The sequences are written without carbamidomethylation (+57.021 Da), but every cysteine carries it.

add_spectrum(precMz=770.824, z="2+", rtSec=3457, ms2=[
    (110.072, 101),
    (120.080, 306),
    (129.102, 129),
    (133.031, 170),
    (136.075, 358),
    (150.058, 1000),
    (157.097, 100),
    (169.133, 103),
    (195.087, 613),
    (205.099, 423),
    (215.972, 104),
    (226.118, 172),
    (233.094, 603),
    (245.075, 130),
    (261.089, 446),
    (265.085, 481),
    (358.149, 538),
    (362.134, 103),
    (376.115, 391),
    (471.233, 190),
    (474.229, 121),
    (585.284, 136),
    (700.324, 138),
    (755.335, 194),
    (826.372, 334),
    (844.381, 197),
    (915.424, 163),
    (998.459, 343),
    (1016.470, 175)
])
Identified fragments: 150.058 (y1) | 265.085 (y2) | 195.087 (b2) | 358.149 (b3) | 471.233 (b4) | 585.284 (b5) | 844.381 (b8) | 915.424 (b9) | 1016.470 (b10) | 376.115 (y3-18) | 755.335 (b7-18) | 826.372 (b8-18) | 998.459 (b10-18) | 205.099 (internal-TM-28) | 233.094 (internal-TM) | 245.075 (internal-ED) | 261.089 (internal-ME) | 362.134 (internal-TME) | 110.072 (imm(H)) | 136.075 (imm(Y))
Best candidate: GHYLNSTAATMEDM
Confidence: almost certain, 99%
Alternatives: none found
Mods: none
Molecular formula: C63H97N17O24S2
From protein: Ribulose bisphosphate carboxylase large chain (rbcL, G9FID8)
Position in protein: 241-254
Taxon: Phaeocystis antarctica
Neutral mass: 1539.633 Da
Specificity: one end was not made by the enzyme
Stretches of unproven order: G1-H2, S6-A8, M11-E12

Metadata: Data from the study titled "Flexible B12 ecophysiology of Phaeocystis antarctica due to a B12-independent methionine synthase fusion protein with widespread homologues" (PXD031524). Species of origin: Phaeocystis antarctica. Proteolysis was carried out with trypsin. The instrument used was Q Exactive.